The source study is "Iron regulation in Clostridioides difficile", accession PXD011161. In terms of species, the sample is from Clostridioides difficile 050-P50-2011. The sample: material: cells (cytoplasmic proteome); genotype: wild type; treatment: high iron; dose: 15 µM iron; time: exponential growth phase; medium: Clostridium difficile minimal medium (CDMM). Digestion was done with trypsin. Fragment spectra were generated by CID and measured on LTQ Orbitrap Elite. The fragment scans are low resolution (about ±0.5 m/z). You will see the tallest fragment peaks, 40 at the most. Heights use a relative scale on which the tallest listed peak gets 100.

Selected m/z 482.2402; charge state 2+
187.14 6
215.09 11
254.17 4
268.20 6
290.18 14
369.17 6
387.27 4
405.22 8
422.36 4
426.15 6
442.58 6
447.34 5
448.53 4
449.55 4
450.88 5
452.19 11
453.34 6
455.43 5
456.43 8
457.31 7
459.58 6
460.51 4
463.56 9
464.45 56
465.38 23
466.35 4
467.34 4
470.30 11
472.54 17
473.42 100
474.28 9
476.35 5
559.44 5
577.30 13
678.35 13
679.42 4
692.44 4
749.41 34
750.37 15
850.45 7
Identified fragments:
290.18	y2
405.22	y3
476.35	y4
577.30	y5
678.35	y6
749.41	y7
850.45	y8
215.09	b2
387.27	b4
559.44	b6
268.20	b3-H2O
369.17	b4-H2O
470.30	b5-H2O
187.14	a2
473.42	parent-H2O²⁺
679.42	y6 M+1
750.37	y7 M+1
Best candidate: ITATTAN[+0.9840]DR
How sure: 99%
Modifications: deamidation on N7
Formula: C38H66N12O17
Calculated monoisotopic mass: 962.4669 Da
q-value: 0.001
Observed mass: 962.466 Da
Stretches of unproven order: D8-R9